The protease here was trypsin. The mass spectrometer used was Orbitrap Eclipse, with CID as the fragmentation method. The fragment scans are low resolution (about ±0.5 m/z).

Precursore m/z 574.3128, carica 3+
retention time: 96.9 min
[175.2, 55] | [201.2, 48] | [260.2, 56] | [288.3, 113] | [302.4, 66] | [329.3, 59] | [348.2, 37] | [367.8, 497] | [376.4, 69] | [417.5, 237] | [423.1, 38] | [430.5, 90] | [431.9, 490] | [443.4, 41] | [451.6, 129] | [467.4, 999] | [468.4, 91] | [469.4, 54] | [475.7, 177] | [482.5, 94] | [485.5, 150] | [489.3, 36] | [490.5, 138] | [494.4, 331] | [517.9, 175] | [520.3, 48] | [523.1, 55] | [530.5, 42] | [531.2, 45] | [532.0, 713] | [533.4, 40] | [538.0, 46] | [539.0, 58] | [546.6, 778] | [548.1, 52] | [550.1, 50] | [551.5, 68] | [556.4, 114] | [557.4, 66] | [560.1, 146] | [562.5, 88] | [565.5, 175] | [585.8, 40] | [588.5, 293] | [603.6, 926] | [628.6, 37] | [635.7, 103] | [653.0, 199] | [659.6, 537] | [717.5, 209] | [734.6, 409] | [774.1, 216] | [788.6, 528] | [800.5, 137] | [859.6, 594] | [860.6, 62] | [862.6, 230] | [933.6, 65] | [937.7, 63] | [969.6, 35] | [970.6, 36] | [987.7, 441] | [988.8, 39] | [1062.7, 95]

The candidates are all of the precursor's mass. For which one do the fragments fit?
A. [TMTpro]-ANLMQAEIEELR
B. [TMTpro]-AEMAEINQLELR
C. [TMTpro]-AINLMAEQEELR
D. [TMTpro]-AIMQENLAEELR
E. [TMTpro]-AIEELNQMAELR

Option A, [TMTpro]-ANLMQAEIEELR. Matched b and y ions by option: 18 for A, 7 for B, 8 for C, 8 for D and 6 for E.

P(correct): 0.99
Explained peaks: 467.4 -> b6 2+ | 603.6 -> b3 | 546.6 -> y4 | 532.0 -> b7 2+ | 859.6 -> y7 | 659.6 -> y5 | 788.6 -> y6 | 431.9 -> b5 2+ | 987.7 -> y8 | 734.6 -> b4 | 494.4 -> y8 2+ | 588.5 -> b8 2+ | 417.5 -> y3 | 862.6 -> b5 | 774.1 -> b11 2+ | 717.5 -> b10 2+ or b4-NH3 | 653.0 -> b9 2+ | 485.5 -> y8-H2O 2+ | 560.1 -> y9 2+ | 490.5 -> b2 | 288.3 -> y2 | 1062.7 -> b7 | 430.5 -> y7 2+ | 376.4 -> b1 | 933.6 -> b6 | 860.6 -> y7 isotope | 523.1 -> b7-H2O 2+ | 175.2 -> y1 | 988.8 -> y8 isotope